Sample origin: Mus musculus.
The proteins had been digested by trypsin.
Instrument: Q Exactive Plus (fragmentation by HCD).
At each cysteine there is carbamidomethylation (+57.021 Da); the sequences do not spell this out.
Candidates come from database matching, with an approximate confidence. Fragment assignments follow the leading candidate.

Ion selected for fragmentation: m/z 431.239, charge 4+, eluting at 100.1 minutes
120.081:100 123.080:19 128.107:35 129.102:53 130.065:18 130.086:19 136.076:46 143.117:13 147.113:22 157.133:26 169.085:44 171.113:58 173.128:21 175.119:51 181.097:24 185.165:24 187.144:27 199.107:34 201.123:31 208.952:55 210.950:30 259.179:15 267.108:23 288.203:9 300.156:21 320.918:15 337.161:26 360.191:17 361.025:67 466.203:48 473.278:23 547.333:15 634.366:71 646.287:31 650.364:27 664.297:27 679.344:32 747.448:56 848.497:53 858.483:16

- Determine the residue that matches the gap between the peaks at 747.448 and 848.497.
  Delta = 101.049; match: threonine (T) (residue mass 101.048).

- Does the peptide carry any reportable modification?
  No modification to report.

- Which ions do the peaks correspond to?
  y1 +K at 147.113, y4 +FRP at 547.333, y5 +S at 634.366, y6 +L at 747.448, y7 +T at 848.497, y8^2 +P at 473.278, b3 +AQH at 337.161, b3^2 at 169.085, b4 +E at 466.203, b6 +PT at 664.297, y1-H2O at 129.102, y1-NH3 at 130.086, b6-H2O at 646.287, Imm-F at 120.081

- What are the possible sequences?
  AQHEPTLPTLSFRPK
Assignment confidence: high, 99%

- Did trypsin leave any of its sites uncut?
  Missed sites: 0.

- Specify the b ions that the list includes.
  b3, b4 and b6.

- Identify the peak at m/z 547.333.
  The ion y4 accounts for m/z 547.333: the last 4 residues (FRPK), charge 1+.

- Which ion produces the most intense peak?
  The ion Imm-F gives the peak at m/z 120.081; it corresponds to the immonium ion of phenylalanine.